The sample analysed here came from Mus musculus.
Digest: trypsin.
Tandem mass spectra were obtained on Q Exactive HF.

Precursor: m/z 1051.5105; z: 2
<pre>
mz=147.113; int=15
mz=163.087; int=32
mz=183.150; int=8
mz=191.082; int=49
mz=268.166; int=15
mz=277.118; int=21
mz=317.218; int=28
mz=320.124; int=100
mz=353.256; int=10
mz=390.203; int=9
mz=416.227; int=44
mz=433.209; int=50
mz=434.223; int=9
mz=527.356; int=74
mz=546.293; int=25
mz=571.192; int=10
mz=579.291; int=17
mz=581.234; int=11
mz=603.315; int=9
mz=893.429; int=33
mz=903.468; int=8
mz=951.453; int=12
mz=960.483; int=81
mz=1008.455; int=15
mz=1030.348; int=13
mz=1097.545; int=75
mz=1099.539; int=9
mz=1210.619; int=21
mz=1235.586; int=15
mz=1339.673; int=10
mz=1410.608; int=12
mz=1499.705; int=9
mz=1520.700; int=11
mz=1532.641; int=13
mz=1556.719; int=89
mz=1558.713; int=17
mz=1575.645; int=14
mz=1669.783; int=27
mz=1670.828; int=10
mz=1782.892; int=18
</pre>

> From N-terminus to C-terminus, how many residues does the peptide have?
18 amino acid residues.

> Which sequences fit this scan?
  [Carbamyl]-FELLGC[Carbamidomethyl]ELHGC[Carbamidomethyl]SEPLGLK (very likely)

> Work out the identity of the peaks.
147.11 = y1, 163.09 = a1, 191.08 = b1, 268.17 = internal-PLG, 317.22 = y3, 320.12 = b2, 433.21 = b3, 527.36 = y5, 546.29 = b4, 603.32 = b5, 903.47 = y8, 960.48 = y9, 1097.55 = y10, 1210.62 = y11, 1339.67 = y12, 1499.71 = y13, 1556.72 = y14, 1575.65 = b13, 1782.89 = y16

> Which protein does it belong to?
Lactadherin (Mfge8, P21956), residues 298 to 315.

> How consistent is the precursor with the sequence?
Calculated m/z 1051.5059 implies an error of +4.4 ppm.